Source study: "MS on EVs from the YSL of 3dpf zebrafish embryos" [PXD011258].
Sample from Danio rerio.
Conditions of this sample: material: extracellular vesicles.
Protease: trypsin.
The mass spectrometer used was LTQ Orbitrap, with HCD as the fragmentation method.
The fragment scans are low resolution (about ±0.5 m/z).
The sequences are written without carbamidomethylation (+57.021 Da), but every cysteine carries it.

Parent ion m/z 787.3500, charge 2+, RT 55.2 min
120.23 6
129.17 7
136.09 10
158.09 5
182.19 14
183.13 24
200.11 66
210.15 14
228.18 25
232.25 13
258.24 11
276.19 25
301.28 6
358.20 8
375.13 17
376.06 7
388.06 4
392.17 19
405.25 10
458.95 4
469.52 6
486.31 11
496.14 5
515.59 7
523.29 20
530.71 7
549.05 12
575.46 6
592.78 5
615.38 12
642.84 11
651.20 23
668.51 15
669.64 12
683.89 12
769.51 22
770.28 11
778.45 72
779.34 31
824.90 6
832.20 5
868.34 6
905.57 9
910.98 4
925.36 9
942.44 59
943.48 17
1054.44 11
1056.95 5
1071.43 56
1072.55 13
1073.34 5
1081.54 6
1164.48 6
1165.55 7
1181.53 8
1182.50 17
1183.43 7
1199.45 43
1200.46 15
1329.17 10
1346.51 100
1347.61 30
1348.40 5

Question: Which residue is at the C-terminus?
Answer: R, that is, arginine.

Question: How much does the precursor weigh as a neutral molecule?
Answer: Take the m/z, subtract 1.00728, multiply what remains by 2, and you get 1572.685 Da.

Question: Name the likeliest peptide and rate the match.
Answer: QVFQEYQQMCGR (prob. 0.99)

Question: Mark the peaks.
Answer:
ion	m/z
y10+	1346.51
prec-H2O++	778.45
a2+	200.11
y7+	942.44
y8+	1071.43
y9+	1199.45
y6+	779.34
y10+ isotope	1347.61
b2+	228.18
y5+	651.20
y4+	523.29
y3+	392.17
b9+	1182.50
y7+ isotope	943.48
b3+ or y3-NH3+	375.13
y9+ isotope	1200.46
b2-H2O+	210.15
y8+ isotope	1072.55
y2+	232.25
b5-NH3+	615.38
b4-NH3+	486.31
y8-NH3+	1054.44
Imm-Y	136.09
y7-NH3+	925.36
y9-H2O+	1181.53
b3-NH3+	358.20
b9-NH3+	1165.55
b9+ isotope	1183.43
Imm-F	120.23
b9-H2O+	1164.48
y1-NH3+	158.09

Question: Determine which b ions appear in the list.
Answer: b2 and b9.

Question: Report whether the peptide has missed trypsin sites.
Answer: No site was missed.